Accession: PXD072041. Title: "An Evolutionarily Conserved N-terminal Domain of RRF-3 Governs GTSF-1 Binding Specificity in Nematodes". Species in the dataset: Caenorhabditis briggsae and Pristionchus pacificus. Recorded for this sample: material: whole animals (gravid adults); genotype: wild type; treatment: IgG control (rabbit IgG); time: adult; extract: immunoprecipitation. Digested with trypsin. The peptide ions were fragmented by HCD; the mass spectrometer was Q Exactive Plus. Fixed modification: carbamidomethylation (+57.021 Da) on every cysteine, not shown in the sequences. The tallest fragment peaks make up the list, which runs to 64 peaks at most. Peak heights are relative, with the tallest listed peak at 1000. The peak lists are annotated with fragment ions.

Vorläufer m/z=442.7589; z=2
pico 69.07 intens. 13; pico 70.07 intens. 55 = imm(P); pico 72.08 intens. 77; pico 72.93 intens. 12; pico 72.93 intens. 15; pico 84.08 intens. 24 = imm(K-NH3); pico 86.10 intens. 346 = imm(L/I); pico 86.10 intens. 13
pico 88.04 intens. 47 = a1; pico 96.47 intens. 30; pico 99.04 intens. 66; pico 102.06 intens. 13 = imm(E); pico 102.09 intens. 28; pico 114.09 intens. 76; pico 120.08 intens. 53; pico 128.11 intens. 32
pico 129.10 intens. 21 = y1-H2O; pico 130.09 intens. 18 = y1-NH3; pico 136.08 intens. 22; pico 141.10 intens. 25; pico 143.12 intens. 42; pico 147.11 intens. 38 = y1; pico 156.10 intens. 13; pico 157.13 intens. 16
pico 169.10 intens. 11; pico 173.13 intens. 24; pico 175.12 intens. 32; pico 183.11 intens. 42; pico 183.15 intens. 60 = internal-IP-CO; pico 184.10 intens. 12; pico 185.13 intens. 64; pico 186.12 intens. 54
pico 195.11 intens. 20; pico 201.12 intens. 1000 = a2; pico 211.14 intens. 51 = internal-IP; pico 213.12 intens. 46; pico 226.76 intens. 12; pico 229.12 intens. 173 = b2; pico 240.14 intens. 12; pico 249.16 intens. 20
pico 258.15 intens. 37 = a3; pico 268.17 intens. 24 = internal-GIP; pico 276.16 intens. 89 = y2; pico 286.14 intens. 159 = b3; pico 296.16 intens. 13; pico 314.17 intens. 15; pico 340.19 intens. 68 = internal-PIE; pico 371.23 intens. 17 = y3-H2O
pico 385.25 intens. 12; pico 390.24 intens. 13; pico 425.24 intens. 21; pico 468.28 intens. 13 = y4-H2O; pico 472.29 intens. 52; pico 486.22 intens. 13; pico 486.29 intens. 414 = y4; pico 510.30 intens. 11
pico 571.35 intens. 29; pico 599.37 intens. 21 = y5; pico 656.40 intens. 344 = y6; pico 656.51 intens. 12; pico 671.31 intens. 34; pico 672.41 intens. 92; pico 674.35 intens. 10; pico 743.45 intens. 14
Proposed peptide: DLGIPIEK 99%
Mass error: +2.0 ppm; Bond coverage: 5 of 7; Source protein: Acaa-2 (WBGene00305199, A0A8R1V3G5); Residues: 332-339; Organism: Pristionchus pacificus; Residues the ladder does not order: D1-L2, P5-I6